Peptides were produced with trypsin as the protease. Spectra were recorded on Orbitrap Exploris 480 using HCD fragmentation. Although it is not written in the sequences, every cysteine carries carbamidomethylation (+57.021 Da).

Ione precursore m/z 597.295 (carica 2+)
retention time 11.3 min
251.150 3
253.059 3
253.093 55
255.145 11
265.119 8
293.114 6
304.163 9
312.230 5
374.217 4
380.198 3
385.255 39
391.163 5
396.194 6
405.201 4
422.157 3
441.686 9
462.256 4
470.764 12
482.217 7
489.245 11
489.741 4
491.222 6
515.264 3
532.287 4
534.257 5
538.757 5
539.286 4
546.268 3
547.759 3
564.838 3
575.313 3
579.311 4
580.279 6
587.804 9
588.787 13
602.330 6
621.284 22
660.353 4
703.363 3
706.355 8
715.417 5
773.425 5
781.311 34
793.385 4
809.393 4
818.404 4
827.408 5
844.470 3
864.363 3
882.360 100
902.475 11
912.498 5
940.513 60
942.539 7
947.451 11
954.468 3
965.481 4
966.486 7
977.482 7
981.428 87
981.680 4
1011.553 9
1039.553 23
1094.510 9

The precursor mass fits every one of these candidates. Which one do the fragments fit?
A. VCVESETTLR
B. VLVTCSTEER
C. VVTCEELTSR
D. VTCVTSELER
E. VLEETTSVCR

Answer: B

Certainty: 0.99
Assigned peaks: 304.163 is y_2, 534.257 is y_4, 621.284 is y_5, 781.311 is y_6, 391.163 is y_6^2+, 882.360 is y_7, 441.686 is y_7^2+, 981.428 is y_8, 491.222 is y_8^2+, 1094.510 is y_9, 547.759 is y_9^2+, 312.230 is b_3, 864.363 is y_7-18, 482.217 is y_8-18^2+, 538.757 is y_9-18^2+, 588.787 is parent-17^2+
Likely interfering peptide: YEELQQTAGR [z=2] - 293.114 is b_2, 422.157 is b_3, 532.287 is y_5, 773.425 is y_7, 902.475 is y_8